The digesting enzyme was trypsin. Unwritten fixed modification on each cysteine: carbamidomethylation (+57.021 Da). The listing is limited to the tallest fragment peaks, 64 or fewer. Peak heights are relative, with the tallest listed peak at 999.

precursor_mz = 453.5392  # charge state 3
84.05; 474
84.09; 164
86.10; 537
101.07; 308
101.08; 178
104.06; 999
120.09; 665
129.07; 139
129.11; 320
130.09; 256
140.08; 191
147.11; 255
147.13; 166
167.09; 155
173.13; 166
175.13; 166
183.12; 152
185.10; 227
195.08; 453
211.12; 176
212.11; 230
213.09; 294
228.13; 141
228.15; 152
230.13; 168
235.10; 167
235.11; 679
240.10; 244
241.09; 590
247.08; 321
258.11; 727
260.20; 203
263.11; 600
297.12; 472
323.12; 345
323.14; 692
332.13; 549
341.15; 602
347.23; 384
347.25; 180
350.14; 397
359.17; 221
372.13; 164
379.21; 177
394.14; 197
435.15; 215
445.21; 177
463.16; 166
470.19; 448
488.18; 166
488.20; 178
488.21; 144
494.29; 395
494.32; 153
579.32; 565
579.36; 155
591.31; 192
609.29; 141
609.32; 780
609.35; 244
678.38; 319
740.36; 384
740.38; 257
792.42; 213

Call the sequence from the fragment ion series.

The precursor appears at m/z 453.5392 with charge 3+; its neutral mass is 1357.596 Da.

y series (read from the C-terminus; start 19.018, water plus a proton):
y1 147.11: +128.09 = K
y2 260.20: +113.09 = L/I
y3 347.23: +87.03 = S
y4 494.29: +147.06 = F
y5 609.32: +115.03 = D
y6 740.36: +131.04 = M
Intact peptide (MH+) less the final y ion: 618.24 = residues left unassigned

Reading the b ions from the N-terminus, with a proton (1.007) as the start:
b? 359.17: +358.16 = residues left unassigned
b? 488.20: +129.03 = E

Across the two ladders, b 488.20 to the complement of y 740.36: 131.05 = M

That gives <gap 358.16>EMMDFSLK; these steps do not settle the rest. Leu and Ile weigh the same, so both are written L.

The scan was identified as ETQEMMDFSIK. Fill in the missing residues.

358.16: ETQ, 358.149 by calculation
Whole peptide: calculated 1357.589 Da, measured 1357.596.

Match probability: 99%
Marked peaks: y(1) = 147.11 | y(2) = 260.20 | y(3) = 347.23 | y(4) = 494.29 | y(5) = 609.32 | y(6) = 740.36 | b(3) = 359.17 | b(4) = 488.20 | y(1)-NH3 = 130.09 | y(5)-H2O = 591.31 | b(2)-H2O = 213.09 | b(3)-H2O = 341.15 | b(4)-H2O = 470.19 | internal DFS-H2O = 332.13 | internal DFS = 350.14 | internal MDF = 394.14